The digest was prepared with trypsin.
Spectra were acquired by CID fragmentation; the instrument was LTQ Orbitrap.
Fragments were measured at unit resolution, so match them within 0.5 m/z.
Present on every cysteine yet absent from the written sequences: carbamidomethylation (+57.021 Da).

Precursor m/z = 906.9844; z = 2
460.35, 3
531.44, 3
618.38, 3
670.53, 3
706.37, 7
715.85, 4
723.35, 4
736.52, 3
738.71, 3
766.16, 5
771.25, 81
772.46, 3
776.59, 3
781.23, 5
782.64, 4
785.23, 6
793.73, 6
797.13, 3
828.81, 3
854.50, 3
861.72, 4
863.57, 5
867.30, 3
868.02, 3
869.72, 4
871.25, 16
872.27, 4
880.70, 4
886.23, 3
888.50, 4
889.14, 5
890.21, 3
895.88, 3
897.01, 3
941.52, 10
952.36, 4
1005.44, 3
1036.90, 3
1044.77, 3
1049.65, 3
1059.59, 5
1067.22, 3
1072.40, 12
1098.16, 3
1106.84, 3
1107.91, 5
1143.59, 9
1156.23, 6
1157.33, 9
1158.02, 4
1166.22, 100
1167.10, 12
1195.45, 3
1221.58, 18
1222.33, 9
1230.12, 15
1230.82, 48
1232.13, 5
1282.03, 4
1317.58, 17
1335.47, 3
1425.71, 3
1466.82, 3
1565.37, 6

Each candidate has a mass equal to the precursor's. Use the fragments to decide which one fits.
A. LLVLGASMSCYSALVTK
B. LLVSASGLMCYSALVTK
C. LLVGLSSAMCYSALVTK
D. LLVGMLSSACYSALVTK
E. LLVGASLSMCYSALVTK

Answer: C
The counts of b and y ions that match are 12 for A, 11 for B, 16 for C, 11 for D and 12 for E.

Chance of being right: 99%
Ions assigned:
460.35	y4
531.44	y5
618.38	y6
781.23	y7
941.52	y8
1072.40	y9
1143.59	y10
1230.82	y11
1317.58	y12
715.85	y13^2
670.53	b7
1195.45	b11
1466.82	b14
723.35	b8-H2O
854.50	b9-H2O
1335.47	b13-H2O